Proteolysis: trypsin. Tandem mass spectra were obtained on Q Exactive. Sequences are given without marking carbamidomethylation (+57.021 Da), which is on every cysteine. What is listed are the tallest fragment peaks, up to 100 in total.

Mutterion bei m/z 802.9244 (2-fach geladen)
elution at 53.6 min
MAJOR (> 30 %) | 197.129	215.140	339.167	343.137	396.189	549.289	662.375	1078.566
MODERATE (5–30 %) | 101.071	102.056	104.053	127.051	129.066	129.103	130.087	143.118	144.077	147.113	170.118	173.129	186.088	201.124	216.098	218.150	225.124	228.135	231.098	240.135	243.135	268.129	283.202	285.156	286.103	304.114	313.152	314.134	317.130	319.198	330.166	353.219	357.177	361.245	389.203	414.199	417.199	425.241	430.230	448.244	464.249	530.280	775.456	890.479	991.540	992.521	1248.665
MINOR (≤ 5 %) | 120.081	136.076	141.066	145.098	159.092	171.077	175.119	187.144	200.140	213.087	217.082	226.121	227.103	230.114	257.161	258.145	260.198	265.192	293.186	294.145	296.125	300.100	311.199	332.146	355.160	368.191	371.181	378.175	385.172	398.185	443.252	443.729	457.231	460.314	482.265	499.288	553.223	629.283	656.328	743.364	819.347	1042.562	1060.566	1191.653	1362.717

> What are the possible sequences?
EINGLSTDIITETAK
Estimated probability: 99%

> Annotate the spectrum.
102.056 → a(1)
129.103 → y(1)-H2O
130.087 → y(1)-NH3
147.113 → y(1)
200.140 → y(2)-H2O
201.124 → y(2)-NH3
213.087 → internal TE-H2O
215.140 → a(2)
217.082 → internal TD
218.150 → y(2)
225.124 → b(2)-H2O
228.135 → internal IN
231.098 → internal TE
240.135 → internal GLS-H2O
243.135 → b(2)
258.145 → internal GLS
285.156 → internal ING
286.103 → internal STD-H2O
304.114 → internal STD
314.134 → internal TET-H2O
319.198 → y(3)
330.166 → internal TDI
332.146 → internal TET
339.167 → b(3)-H2O
357.177 → b(3)
396.189 → b(4)-H2O
414.199 → b(4)
417.199 → internal LSTD
430.230 → y(4)-H2O
443.252 → internal TDII
448.244 → y(4)
549.289 → y(5)
662.375 → y(6)
775.456 → y(7)
890.479 → y(8)
991.540 → y(9)
1060.566 → y(10)-H2O
1078.566 → y(10)
1191.653 → y(11)
1248.665 → y(12)
1362.717 → y(13)

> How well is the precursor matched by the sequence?
Calculation gives m/z 802.9225, hence an error of +2.3 ppm.